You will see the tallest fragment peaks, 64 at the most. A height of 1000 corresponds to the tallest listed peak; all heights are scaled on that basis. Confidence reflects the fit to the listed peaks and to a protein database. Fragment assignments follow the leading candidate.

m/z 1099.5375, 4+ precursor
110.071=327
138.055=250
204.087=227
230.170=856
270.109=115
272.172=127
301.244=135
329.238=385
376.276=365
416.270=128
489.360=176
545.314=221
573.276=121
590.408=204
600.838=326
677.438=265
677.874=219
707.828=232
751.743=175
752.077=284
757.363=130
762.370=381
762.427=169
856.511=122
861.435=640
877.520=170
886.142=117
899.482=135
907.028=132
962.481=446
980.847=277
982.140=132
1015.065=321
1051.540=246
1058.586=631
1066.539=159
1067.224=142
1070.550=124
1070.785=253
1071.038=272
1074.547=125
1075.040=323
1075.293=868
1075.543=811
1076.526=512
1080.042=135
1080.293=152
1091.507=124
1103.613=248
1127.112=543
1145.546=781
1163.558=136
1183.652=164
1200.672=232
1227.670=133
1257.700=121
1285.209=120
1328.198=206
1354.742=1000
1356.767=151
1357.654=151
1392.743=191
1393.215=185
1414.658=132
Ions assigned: 376.276 is y(1), 489.360 is y(2), 590.408 is y(3), 677.438 is y(4), 877.520 is y(6), 1103.613 is y(8), 1200.672 is y(9), 600.838 is y(9)++, 1257.700 is y(10), 1354.742 is y(11), 677.874 is y(11)++, 856.511 is y(12)++, 907.028 is y(13)++, 1015.065 is y(15)++, 1058.586 is y(16)++, 1127.112 is y(17)++, 751.743 is y(17)+++, 1183.652 is y(18)++, 1328.198 is y(21)++, 980.847 is y(24)+++, 1051.540 is y(26)+++, 329.238 is b(1), 416.270 is b(2), 545.314 is b(3), 762.370 is b(5), 861.435 is b(6), 962.481 is b(7), 1076.526 is b(8), 1145.546 is b(9)-H3PO4, 1414.658 is b(12)-H3PO4, 1091.507 is b(19)-H3PO4++, 301.244 is a(1), 1075.040 is p-H3PO4++++, 270.109 is internal PDG, 110.071 is imm. H, 230.170 is tag ion, 752.077 is y(17)+++ isotope, 1075.293 is p-H3PO4++++ isotope, 1075.543 is p-H3PO4++++ 2nd isotope
Possible sequences:
1. (+229.16)-VSEGC(+57.02)VTNS(+79.97)PDGVESDSLHSSETK(+229.16)PGPPEAESTLK(+229.16) | fairly confident, 95%
PTMs: a TMT 6/10/11-plex tag on the N-terminus, carbamidomethylation on C5, phosphorylation on S9, a TMT 6/10/11-plex tag on K24 and a TMT 6/10/11-plex tag on K35; Calculated mass: 4394.1081 Da; Precursor error: +2.9 ppm; Explained intensity: 77%; Bond coverage: 25 of 34; Protein match: Pseudouridylate synthase 7 homolog (Pus7, A0A8I5ZQ13); Position in protein: 32-66; Protein's organism: Rattus norvegicus; Residues whose order the peaks leave open: G4-C5, P10-D11, G12-E14, S15-S17, S21-E22, P28-E29, A30-E31

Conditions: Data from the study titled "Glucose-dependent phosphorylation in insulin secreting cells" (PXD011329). Sample from Rattus norvegicus. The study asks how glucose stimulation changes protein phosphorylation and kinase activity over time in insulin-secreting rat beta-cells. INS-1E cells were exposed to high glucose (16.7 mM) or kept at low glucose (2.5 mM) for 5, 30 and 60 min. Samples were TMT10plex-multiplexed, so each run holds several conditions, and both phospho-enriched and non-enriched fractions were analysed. Recorded for this sample: strain: INS-1E; material: cell lysate; medium: Krebs-Ringer bicarbonate HEPES buffer; extract: TiO2 phosphopeptide-enriched; multiplexed conditions: high glucose 16.7 mM and low glucose 2.5 mM at 5, 30 and 60 min. Digestion enzyme: trypsin. Data acquired on LTQ Orbitrap Elite.